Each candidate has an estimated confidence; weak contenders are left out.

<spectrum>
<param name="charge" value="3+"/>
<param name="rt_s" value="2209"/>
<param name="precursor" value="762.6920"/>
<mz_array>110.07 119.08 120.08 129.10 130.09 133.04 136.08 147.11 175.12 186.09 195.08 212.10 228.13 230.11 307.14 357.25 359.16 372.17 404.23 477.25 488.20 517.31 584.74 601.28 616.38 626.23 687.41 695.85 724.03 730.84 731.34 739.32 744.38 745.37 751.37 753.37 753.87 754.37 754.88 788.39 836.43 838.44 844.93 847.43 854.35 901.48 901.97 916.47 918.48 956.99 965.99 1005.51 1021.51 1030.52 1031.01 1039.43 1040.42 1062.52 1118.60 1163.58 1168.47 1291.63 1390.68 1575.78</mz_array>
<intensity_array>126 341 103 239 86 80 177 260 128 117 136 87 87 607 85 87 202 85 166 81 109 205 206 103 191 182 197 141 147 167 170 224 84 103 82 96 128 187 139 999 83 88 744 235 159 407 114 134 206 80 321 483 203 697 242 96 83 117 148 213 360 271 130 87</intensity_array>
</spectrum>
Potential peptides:
* HMDGGQIDGQEISAC(+57.02)AVLTQR, 99%
Modified residues: carbamidomethylation on C15
Theoretical neutral mass: 2285.0529 Da
Error: +0.6 ppm
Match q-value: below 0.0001
Precursor neutral mass: 2285.054 Da
Ions assigned: y9+ 1005.51; b11+ 1168.47; y7+ 847.43; b7+ 739.32; b11++ 584.74; y8+ 918.48; y4+ 517.31; y6+ 687.41; y5+ 616.38; b6+ 626.23; y3+ 404.23; b8+ 854.35; y10+ 1118.60; y1+ 175.12; Imm-H 110.07; b10+ 1039.43; Imm-C(cam) 133.04

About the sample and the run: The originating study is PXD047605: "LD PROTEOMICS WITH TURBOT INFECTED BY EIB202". Biological source: Scophthalmus maximus. Conditions of this sample: material: liver lipid droplets; time: 48 hours post-injection; treatment: PBS injection (control). Cleaved with trypsin. Acquisition: HCD on Q Exactive HF.